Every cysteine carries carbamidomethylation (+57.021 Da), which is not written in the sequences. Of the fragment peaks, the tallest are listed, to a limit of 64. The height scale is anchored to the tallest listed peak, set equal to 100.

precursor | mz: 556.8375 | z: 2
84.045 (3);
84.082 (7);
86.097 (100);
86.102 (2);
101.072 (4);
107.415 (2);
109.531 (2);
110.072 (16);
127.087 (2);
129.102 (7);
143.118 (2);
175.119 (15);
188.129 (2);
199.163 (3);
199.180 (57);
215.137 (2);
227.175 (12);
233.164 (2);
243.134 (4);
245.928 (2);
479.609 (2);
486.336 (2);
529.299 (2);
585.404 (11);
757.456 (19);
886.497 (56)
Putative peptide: IIEGDVVVIR
Confidence: confident, 99%
PTMs: none
Molecular formula: C50H89N13O15
Theoretical neutral mass: 1111.6601 Da
Explained intensity: 83%
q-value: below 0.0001
Protein match: Dihydroxy-acid dehydratase (ilvD, A0A060HN71)
Position in protein: 425-434
Species: Nitrososphaera viennensis
Residues whose order the peaks leave open: G4-D5, V7-I9
Identified fragments: 84.045 = immonium E-18, 86.097 = immonium L/I, 175.119 = y1, 199.180 = a2, 215.137 = internal IE-28, 227.175 = b2, 243.134 = internal IE, 486.336 = y4, 585.404 = y5, 757.456 = y7, 886.497 = y8

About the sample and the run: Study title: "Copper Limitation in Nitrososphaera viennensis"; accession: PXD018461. Sample from Nitrososphaera viennensis EN76. Recorded for this sample: strain: EN76; material: cells; treatment: copper limitation (TETA chelator); time: 13 days; extract: TRIzol protein extract. Digestion protease: trypsin. The spectra were recorded on Q Exactive Plus. These are deconvoluted peaks, so an ion of higher charge, the precursor included, can appear at its 1+ m/z.